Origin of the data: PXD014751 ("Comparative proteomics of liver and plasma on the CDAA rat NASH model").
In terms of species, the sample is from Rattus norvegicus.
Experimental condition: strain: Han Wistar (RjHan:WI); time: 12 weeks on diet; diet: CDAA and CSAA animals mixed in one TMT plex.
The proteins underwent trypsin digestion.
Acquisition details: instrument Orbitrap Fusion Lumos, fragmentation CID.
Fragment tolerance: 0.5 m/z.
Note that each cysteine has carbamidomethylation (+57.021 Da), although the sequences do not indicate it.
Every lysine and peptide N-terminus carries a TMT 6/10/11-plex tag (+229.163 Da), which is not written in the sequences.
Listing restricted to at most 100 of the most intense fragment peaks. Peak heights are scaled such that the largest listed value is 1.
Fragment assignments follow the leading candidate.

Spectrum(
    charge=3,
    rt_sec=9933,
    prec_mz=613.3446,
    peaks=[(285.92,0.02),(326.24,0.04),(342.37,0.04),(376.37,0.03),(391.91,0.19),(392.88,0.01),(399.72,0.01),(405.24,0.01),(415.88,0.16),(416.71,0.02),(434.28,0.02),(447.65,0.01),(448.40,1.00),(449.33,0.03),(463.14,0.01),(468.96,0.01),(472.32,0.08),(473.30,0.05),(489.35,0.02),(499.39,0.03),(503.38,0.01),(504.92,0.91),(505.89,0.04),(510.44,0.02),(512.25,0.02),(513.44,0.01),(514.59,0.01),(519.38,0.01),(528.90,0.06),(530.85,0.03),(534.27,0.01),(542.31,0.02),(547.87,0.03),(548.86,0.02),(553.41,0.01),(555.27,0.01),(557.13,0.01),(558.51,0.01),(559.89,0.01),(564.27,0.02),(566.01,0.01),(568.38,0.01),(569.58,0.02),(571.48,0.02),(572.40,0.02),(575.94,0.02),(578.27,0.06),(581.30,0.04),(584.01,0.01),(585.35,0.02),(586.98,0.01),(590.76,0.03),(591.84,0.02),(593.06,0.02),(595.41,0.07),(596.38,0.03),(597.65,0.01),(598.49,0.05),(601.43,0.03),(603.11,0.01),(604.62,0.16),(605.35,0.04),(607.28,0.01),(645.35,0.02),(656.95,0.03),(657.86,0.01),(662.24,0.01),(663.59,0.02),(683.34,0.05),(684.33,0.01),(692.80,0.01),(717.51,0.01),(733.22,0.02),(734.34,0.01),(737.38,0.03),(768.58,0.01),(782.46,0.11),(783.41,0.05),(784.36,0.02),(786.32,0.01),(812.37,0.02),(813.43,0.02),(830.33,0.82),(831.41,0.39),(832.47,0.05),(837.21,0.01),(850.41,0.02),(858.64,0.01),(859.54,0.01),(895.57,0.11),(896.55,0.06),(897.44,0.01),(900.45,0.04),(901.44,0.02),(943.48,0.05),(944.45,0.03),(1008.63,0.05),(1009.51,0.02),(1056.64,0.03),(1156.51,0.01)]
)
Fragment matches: b5 2+ 391.91; y7 2+ 415.88; b6 2+ 448.40; y8 2+ 472.32; b7 2+ 504.92; y9 2+ 528.90; y10 2+ 578.27; b5 782.46; b5 13C 783.41; y7 830.33; y7 13C 831.41; b6 895.57; b6 13C 896.55; y8 943.48; y8 13C 944.45; b7 1008.63; b7 13C 1009.51; y9 1056.64
Candidate: ENPLVILPAQETER [99%]
PTMs: only the fixed ones; Mass error: -1.5 ppm; Share of listed intensity explained: 70%; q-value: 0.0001; Species: Rattus norvegicus; Observed mass: 1837.012 Da; Order not shown by the fragments: E1-L4, P8-R14